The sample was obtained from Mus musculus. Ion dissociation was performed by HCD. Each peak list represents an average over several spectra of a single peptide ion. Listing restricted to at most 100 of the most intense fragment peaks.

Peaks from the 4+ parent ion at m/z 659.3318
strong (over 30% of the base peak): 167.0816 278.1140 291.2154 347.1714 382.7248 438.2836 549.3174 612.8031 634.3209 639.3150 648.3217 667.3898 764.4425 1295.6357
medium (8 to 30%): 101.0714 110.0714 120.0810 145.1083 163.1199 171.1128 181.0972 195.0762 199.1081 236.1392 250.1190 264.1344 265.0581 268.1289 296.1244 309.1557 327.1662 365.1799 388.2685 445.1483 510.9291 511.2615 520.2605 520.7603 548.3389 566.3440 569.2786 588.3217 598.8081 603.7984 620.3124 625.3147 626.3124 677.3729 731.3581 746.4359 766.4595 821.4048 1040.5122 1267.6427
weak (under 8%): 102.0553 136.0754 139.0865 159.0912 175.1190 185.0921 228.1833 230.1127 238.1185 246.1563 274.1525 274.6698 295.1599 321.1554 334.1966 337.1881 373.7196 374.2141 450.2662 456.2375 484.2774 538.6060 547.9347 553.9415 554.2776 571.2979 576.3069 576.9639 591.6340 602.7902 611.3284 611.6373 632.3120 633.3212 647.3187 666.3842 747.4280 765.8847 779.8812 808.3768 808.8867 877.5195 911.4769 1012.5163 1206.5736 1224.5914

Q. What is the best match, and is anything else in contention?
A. [iTRAQ4plex]-EASRPPEEPSAPS[Phospho]PTLPTQFK[iTRAQ4plex] (0.95)

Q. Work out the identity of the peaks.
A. immonium Q = 101.0714, immonium E = 102.0553, immonium F = 120.0810, whole tag = 145.1083, internal PS-H2O = 167.0816, internal PT-CO = 171.1128, internal PT-H2O = 181.0972, internal PS = 185.0921, internal PT = 199.1081, internal TQ = 230.1127, a1 = 246.1563, internal PS[Phospho] = 265.0581, b1 = 274.1525, y1 = 291.2154, internal PTQ-H2O = 309.1557, internal PTQ = 327.1662, y4 2+ = 334.1966, y5-H2O 2+ = 373.7196, y5-NH3 2+ = 374.2141, y5 2+ = 382.7248, y2 = 438.2836, b7 2+ = 456.2375, b8 2+ = 520.7603, y3-H2O = 548.3389, y3-NH3 = 549.3174, y3 = 566.3440, b4-NH3 = 571.2979, b4 = 588.3217, b10-H2O 2+ = 603.7984, b10 2+ = 612.8031, b11-H2O 2+ = 639.3150, b11 2+ = 648.3217, y4 = 667.3898, b13-H3PO4 2+ = 731.3581, y5-H2O = 746.4359, y5-H2O iso1 = 747.4280, y5 = 764.4425, b14-H3PO4 2+ = 779.8812, y6 = 877.5195, b7 = 911.4769, a8 = 1012.5163, b8 = 1040.5122, b10 = 1224.5914, a11 = 1267.6427, b11 = 1295.6357

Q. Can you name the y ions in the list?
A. y1, y2, y3, y4, y5 and y6.

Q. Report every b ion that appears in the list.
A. b1, b4, b7, b8, b10 and b11.

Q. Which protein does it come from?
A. Negative elongation factor A (Nelfa, Q8BG30), residues 351 to 371.